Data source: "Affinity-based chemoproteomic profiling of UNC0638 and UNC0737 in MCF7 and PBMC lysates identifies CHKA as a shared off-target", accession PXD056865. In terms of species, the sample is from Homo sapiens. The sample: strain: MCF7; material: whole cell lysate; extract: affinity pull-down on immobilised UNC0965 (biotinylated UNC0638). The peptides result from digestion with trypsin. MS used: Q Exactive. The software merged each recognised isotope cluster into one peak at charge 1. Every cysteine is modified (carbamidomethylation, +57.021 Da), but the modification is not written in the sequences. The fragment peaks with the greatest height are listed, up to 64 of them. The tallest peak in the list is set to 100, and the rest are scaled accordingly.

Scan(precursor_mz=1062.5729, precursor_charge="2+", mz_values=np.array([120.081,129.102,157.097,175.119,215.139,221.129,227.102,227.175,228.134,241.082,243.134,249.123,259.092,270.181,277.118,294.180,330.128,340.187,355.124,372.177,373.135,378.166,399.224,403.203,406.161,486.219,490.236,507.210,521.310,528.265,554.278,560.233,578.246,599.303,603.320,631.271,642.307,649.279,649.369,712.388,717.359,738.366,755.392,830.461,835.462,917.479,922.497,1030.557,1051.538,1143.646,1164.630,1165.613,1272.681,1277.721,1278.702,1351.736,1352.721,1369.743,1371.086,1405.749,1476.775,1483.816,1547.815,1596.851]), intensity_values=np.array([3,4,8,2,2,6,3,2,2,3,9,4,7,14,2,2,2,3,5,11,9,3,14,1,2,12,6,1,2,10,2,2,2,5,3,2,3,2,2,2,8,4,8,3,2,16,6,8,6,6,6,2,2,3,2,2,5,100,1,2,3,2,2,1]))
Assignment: [+43.0058]-IIEENIPELLSLNLSNNR (confidence 0.90)
Mods: carbamylation on the N-terminus
Chemical formula: C91H154N26O32
Precursor error: +4.2 ppm
Share of listed intensity explained: 77%
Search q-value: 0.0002
Measured neutral mass: 2123.131 Da
Order not shown by the fragments: S11-L12
Peak assignments: 129.102 is a1 | 157.097 is b1 | 175.119 is y1 | 215.139 is internal IE-CO | 227.102 is internal PE | 227.175 is internal LL | 228.134 is internal NI | 241.082 is internal EE-H2O | 243.134 is internal IE | 259.092 is internal EE | 270.181 is b2 | 340.187 is internal IPE | 355.124 is internal EEN-H2O | 372.177 is internal IEE | 373.135 is internal EEN | 399.224 is b3 | 403.203 is y3 | 486.219 is internal IEEN | 490.236 is y4 | 528.265 is b4 | 603.320 is y5 | 642.307 is b5 | 717.359 is y6 | 738.366 is b6-NH3 | 755.392 is b6 | 917.479 is y8 | 1030.557 is y9 | 1143.646 is y10 | 1272.681 is y11 | 1351.736 is y12-H2O | 1352.721 is y12-NH3 | 1369.743 is y12 | 1596.851 is y14